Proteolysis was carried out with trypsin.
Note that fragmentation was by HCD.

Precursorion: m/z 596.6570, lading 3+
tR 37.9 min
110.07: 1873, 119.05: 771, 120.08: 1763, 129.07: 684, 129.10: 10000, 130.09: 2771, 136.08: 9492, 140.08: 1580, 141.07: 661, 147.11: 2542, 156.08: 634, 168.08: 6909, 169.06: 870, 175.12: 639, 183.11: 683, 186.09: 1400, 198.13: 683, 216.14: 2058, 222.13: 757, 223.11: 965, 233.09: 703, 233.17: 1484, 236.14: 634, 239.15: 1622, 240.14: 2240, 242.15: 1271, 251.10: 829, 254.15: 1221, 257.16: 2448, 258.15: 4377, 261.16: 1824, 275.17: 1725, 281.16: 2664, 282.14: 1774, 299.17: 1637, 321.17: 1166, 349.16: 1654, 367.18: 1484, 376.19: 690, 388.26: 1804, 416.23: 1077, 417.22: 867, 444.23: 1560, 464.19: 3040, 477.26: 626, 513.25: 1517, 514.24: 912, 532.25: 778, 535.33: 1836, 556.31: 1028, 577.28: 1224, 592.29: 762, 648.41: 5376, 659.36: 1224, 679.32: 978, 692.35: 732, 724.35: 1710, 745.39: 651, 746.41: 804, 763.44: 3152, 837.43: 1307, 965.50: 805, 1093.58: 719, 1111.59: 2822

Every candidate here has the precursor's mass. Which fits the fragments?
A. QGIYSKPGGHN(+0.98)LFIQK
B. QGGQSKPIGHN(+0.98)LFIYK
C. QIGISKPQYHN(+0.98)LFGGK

Choice A, QGIYSKPGGHN(+0.98)LFIQK.

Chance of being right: 99%
Peaks accounted for: 110.07 H immonium | 120.08 F immonium | 129.10 y1-H2O | 130.09 y1-NH3 | 136.08 Y immonium | 147.11 y1 | 168.08 b2-H2O | 169.06 b2-NH3 | 186.09 b2 | 198.13 internal SK-H2O | 216.14 internal SK | 223.11 internal YS-CO | 233.09 internal YS-H2O | 233.17 internal LF-CO | 242.15 internal IQ | 251.10 internal YS | 257.16 y2-H2O | 258.15 y2-NH3 | 261.16 internal LF | 275.17 y2 | 281.16 b3-H2O | 282.14 b3-NH3 | 299.17 b3 | 349.16 internal PGGH | 376.19 internal N(+0.98)LF | 388.26 y3 | 444.23 b4-H2O | 464.19 internal PGGHN(+0.98) | 513.25 internal HN(+0.98)LF | 532.25 b5-NH3 | 535.33 y4 | 556.31 y10(2+) | 577.28 internal PGGHN(+0.98)L | 648.41 y5 | 659.36 b6-H2O | 692.35 b13-NH3(2+) | 746.41 y6-NH3 | 763.44 y6 | 1111.59 y10